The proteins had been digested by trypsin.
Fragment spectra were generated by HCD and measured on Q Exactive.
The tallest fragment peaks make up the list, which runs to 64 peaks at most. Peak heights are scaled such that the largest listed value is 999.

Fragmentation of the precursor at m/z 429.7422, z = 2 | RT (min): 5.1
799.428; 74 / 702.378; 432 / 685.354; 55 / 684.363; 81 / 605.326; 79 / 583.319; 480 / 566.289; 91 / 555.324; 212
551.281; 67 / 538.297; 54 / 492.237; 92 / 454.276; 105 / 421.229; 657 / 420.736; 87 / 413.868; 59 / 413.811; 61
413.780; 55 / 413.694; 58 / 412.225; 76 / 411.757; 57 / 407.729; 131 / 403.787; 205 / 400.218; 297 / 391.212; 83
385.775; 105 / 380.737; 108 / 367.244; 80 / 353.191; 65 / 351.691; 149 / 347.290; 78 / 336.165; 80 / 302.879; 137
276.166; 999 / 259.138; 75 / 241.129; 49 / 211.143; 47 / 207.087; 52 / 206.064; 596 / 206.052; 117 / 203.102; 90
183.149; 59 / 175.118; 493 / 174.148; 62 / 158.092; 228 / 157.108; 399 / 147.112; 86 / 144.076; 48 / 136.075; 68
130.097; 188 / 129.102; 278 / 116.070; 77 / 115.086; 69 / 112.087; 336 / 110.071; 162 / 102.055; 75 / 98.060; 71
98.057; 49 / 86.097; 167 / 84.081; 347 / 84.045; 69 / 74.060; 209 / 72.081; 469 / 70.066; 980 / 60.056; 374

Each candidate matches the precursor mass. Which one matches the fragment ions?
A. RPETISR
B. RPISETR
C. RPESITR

Choice B, RPISETR.

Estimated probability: 99%
Identified fragments: 70.066 (Imm-P); 74.060 (Imm-T); 84.045 (Imm-E-H2O); 86.097 (Imm-L/I); 102.055 (Imm-E); 112.087 (Imm-R-NH3); 157.108 (y1-H2O); 158.092 (y1-NH3); 175.118 (y1); 183.149 (internal-PI-CO); 211.143 (internal-PI); 259.138 (y2-NH3); 276.166 (y2); 351.691 (y6^2+); 367.244 (b3); 420.736 (precursor-H2O^2+); 421.229 (precursor-NH3^2+); 454.276 (b4); 492.237 (y4); 555.324 (a5); 566.289 (b5-NH3); 583.319 (b5); 605.326 (y5); 684.363 (b6); 685.354 (y6-NH3); 702.378 (y6)